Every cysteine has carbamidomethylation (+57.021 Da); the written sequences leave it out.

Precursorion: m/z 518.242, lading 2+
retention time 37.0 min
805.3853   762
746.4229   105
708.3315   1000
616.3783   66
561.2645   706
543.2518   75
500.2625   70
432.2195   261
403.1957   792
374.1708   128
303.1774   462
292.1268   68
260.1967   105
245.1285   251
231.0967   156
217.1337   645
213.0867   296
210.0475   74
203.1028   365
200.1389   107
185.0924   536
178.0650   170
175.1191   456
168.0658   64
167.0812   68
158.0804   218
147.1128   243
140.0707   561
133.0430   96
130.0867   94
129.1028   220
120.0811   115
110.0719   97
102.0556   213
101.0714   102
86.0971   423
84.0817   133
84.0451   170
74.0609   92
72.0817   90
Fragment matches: y1 +R (175.1191); y2 +Q (303.1774); y3 +E (432.2195); y4 +E (561.2645); y5 +F (708.3315); y6 +P (805.3853); y6++ (403.1957); b2 +ET (231.0967); y4-H2O (543.2518); b2-H2O (213.0867); a1 (102.0556); a2 (203.1028); int. PF-CO (217.1337); int. PF (245.1285); int. PFE (374.1708); Imm-T (74.0609); Imm-E-H2O (84.0451); Imm-Q (101.0714); Imm-F (120.0811)
Proposed sequence: ETPFEEQR (99%)
Modifications: none
Formula: C44H66N12O17
Calculated monoisotopic mass: 1034.4669 Da
Share of listed intensity explained: 66%
Protein match: Peroxisomal membrane protein PEX14 (prx-14, Q93930)
Position in protein: 28-35
Organism: Caenorhabditis elegans
Neutral mass: 1034.469 Da
Order not shown by the fragments: E1-T2

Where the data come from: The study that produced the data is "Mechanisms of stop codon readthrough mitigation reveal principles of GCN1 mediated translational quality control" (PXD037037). The study's record names Caenorhabditis elegans and Homo sapiens. For digestion, trypsin was used. Instrument: Q Exactive HF, HCD.